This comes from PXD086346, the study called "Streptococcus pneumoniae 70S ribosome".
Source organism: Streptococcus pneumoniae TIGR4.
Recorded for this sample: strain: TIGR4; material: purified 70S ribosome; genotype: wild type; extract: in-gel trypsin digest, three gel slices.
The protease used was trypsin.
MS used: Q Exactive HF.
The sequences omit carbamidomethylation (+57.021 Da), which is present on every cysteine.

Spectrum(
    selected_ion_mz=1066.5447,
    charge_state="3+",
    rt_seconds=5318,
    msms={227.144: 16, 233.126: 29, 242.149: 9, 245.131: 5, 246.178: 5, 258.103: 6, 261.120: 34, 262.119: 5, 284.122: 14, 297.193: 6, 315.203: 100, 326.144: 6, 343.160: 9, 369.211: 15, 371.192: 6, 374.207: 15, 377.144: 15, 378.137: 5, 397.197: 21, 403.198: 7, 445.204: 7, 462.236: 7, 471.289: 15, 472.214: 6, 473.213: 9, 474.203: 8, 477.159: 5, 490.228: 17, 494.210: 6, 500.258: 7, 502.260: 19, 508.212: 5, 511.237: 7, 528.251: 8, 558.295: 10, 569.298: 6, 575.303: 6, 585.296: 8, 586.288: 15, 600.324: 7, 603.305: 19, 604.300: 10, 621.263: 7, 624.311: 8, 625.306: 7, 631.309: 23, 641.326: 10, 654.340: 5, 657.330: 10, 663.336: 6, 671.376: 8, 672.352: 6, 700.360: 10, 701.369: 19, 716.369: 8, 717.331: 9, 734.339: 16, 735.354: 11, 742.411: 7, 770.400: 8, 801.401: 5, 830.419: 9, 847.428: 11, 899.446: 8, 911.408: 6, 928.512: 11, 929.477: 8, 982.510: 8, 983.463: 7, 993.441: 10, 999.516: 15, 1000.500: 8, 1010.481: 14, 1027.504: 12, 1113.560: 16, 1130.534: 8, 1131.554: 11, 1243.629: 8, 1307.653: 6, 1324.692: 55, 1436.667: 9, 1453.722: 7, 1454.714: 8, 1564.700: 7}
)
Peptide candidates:
1. ILFNDIMPEGLPYLQEPNNANLTEGVPAK 90%
Modified residues: none
Molecular formula: C144H225N35O45S
Calculated mass: 3196.6115 Da
Cleavages seen: 13 of 28
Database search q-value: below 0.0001
Source protein: DNA-directed RNA polymerase subunit beta' (rpoC, Q97NQ8)
Residues: 565-593
Fragment annotation:
| m/z | ion |
|---|---|
| 284.12 | internal-PEG |
| 315.20 | y3 |
| 326.14 | internal-PNN |
| 343.16 | internal-NDI |
| 371.19 | internal-LQE |
| 374.21 | internal-LPY |
| 377.14 | internal-FND |
| 471.29 | y5 |
| 490.23 | internal-LFND |
| 502.26 | internal-PYLQ |
| 585.30 | b5-H2O |
| 586.29 | b5-NH3 |
| 600.32 | y6 |
| 603.31 | b5 |
| 654.34 | y13-NH3²⁺ |
| 701.37 | y7 |
| 830.42 | b7-NH3 |
| 847.43 | b7 |
| 928.51 | y9 |
| 929.48 | y17²⁺ |
| 982.51 | y10-NH3 |
| 1113.56 | y11 |
| 1130.53 | b10 |
| 1243.63 | b11 |
| 1307.65 | y13-NH3 |
| 1324.69 | y13 |
| 1436.67 | y14-NH3 |
| 1453.72 | y14 |
| 1454.71 | y14 iso1 |